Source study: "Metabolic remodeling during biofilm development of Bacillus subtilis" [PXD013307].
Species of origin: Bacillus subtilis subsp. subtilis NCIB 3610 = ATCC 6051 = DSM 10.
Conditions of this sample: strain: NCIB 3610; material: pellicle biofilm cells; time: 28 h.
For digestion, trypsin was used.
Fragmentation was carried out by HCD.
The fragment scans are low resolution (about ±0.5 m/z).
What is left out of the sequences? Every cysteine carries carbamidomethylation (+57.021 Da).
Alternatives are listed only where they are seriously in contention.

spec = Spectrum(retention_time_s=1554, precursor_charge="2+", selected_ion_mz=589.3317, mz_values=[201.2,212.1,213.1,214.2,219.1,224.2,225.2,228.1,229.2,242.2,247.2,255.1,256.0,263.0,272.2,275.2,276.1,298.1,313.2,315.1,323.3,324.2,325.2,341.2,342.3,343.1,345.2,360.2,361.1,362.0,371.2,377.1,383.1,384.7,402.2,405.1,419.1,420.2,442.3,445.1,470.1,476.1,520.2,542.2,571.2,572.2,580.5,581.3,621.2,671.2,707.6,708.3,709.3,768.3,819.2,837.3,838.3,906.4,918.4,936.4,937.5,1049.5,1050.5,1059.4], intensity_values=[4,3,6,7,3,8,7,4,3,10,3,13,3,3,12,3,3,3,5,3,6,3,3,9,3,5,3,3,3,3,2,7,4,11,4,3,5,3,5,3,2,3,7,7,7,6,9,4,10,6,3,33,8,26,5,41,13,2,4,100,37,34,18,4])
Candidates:
1. KIVESTTFPR: 0.99
Formula: C53H88N14O16; Theoretical neutral mass: 1176.6503 Da; Precursor error: -1.2 ppm; Order not fixed by the main ion series: P9-R10
Peak annotations: 272.2 [y2], 419.1 [y3], 520.2 [y4], 621.2 [y5], 708.3 [y6], 837.3 [y7], 936.4 [y8], 1049.5 [y9], 242.2 [b2], 341.2 [b3], 470.1 [b4], 906.4 [b8], 255.1 [y2-17], 402.2 [y3-17], 819.2 [y7-18], 918.4 [y8-18], 224.2 [b2-18], 323.3 [b3-18], 214.2 [a2], 313.2 [a3], 442.3 [a4], 580.5 [p-18(2+)], 709.3 [y6+i], 838.3 [y7+i], 937.5 [y8+i], 1050.5 [y9+i]